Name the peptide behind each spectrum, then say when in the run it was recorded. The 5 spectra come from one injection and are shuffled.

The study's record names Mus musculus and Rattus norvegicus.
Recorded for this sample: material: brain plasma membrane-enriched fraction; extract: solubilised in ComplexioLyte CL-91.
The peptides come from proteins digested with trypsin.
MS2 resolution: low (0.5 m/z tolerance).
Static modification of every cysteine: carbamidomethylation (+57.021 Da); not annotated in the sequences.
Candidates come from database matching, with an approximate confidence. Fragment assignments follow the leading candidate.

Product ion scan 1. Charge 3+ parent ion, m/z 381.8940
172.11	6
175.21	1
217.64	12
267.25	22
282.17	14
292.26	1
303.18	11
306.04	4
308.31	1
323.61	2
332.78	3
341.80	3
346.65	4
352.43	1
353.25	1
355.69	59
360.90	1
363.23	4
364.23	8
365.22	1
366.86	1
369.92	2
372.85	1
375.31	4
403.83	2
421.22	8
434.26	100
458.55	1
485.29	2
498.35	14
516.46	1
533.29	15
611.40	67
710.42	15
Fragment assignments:
303.18,y2
434.26,y3
217.64,y3^2
533.29,y4
267.25,y4^2
323.61,y5^2
498.35,b4
611.40,b5
710.42,b6
355.69,b6^2
421.22,b7^2
346.65,b6-H2O^2
Candidate: RIIDIVMQR
Probability: 0.99
Close rivals: none close
Recorded at 59.2 min

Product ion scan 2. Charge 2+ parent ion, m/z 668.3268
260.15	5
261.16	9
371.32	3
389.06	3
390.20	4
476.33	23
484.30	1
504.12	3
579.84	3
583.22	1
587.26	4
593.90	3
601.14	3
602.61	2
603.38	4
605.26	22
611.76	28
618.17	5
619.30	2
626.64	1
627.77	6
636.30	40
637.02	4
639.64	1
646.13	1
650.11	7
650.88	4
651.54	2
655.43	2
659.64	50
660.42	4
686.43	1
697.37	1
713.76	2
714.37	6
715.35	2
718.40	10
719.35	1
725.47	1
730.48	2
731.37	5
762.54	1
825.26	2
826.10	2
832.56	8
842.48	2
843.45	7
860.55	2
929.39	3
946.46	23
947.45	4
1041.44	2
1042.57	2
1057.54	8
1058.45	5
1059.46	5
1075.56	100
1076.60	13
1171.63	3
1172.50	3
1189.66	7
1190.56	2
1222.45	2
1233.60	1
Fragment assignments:
260.15,y2
476.33,y4
605.26,y5
718.40,y6
832.56,y7
946.46,y8
1075.56,y9
611.76,y10^2
261.16,b2
390.20,b3
504.12,b4
618.17,b5
731.37,b6
947.45,b8
1189.66,b10
371.32,y3-H2O
587.26,y5-H2O
1057.54,y9-H2O
714.37,b6-NH3
842.48,b7-H2O
843.45,b7-NH3
1059.46,b9-NH3
1171.63,b10-H2O
1172.50,b10-NH3
659.64,precursor-H2O^2
619.30,b5 13C
715.35,b6-NH3 13C
719.35,y6 13C
1076.60,y9 13C
1190.56,b10 13C
Candidate: IM(+15.99)ENNLESELK
Probability: 0.99
Close rivals: none close
Recorded at 51.1 min

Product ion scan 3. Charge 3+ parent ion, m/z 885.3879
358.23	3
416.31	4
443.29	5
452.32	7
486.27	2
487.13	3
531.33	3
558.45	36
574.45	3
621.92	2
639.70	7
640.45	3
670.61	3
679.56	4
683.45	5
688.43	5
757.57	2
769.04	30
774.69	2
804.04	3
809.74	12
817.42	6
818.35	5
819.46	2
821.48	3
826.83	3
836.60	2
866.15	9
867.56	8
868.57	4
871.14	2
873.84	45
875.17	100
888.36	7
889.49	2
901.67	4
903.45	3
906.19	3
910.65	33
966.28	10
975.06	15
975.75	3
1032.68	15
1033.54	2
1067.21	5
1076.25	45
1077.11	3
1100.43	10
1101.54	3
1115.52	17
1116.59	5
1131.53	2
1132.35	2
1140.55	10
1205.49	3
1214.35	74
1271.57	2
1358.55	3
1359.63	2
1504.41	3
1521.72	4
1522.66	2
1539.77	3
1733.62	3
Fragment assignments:
416.31,y3
531.33,y4
903.45,y7
452.32,y7^2
1115.52,y9
558.45,y9^2
683.45,y11^2
769.04,y13^2
875.17,y15^2
910.65,y16^2
975.06,y17^2
1032.68,y18^2
1076.25,y19^2
1140.55,y20^2
1214.35,y21^2
906.19,b8
1539.77,b14
866.15,y15-H2O^2
358.23,b3-NH3
486.27,b4-H2O
487.13,b4-NH3
888.36,b8-H2O
1100.43,b10-H2O
1271.57,b12-H2O
1358.55,b13-H2O
1733.62,b16-H2O
867.56,b16-H2O^2
809.74,y21^3 or b15-H2O^2
966.28,y17-H2O^2 or y17-NH3^2
889.49,b8-H2O 13C
1101.54,b10-H2O 13C
1116.59,y9 13C
1359.63,b13-H2O 13C
Candidate: QVFESDEAPDGNSYPDEQDDLKR
Probability: 0.99
Close rivals: none close
Recorded at 52.8 min

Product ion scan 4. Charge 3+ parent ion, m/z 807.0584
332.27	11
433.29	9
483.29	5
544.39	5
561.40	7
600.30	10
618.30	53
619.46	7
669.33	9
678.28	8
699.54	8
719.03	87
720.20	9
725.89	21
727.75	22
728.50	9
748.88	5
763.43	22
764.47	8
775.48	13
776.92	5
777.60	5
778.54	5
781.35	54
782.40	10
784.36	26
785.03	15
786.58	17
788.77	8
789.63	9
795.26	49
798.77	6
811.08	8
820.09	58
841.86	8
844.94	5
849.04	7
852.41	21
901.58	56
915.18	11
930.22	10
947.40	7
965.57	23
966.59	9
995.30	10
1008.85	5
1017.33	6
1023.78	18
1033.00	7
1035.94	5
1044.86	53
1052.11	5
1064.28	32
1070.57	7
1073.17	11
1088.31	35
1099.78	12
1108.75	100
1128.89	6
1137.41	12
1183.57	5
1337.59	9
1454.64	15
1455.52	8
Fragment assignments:
332.27,y4
433.29,y5
561.40,y6
618.30,y7
781.35,y8
852.41,y9
965.57,y10
483.29,y10^2
1183.57,b10
678.28,b12^2
1454.64,b13
727.75,b13^2
784.36,b14^2
820.09,b15^2
901.58,b16^2
930.22,b17^2
1044.86,b19^2
1073.17,b20^2
1108.75,b21^2
1137.41,b22^2
600.30,y7-H2O
763.43,y8-H2O
947.40,y10-H2O
776.92,y16-H2O^2
1337.59,b12-H2O
669.33,b12-H2O^2
719.03,b13-H2O^2
775.48,b14-H2O^2
811.08,b15-H2O^2
1064.28,b20-H2O^2
1099.78,b21-H2O^2
619.46,y7 13C
764.47,y8-H2O 13C
782.40,y8 13C
966.59,y10 13C
1455.52,b13 13C
Candidate: LIEGCFEGYNATVLAYGQTGAGK
Probability: 0.99
Close rivals: none close
Recorded at 71.8 min

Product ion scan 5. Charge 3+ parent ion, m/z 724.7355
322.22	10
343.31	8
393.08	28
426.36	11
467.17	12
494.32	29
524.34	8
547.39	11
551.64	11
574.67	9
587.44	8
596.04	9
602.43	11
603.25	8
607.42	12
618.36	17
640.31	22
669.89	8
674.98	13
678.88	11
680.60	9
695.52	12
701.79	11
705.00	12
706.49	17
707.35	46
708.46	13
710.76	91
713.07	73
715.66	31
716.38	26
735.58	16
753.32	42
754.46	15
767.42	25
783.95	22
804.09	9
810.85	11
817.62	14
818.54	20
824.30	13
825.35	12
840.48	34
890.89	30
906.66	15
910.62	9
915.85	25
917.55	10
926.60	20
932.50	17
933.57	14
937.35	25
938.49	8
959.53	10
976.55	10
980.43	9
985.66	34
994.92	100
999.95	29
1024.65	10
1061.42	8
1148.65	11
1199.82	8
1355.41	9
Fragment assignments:
322.22,y2
393.08,y3
494.32,y4
607.42,y5
932.50,y8
1061.42,y9
1148.65,y10
574.67,y10^2
618.36,y11^2
674.98,y12^2
710.76,y13^2
915.85,y17^2
994.92,y19^2
343.31,b4
640.31,b7
753.32,b8
824.30,b9
937.35,b10
1024.65,b11
985.66,y19-H2O^2
547.39,b12-H2O^2
754.46,b8 13C
938.49,b10 13C
Candidate: ALASPSLIALSSEDPILTAFR
Probability: 0.99
Close rivals: none close
Recorded at 76.4 min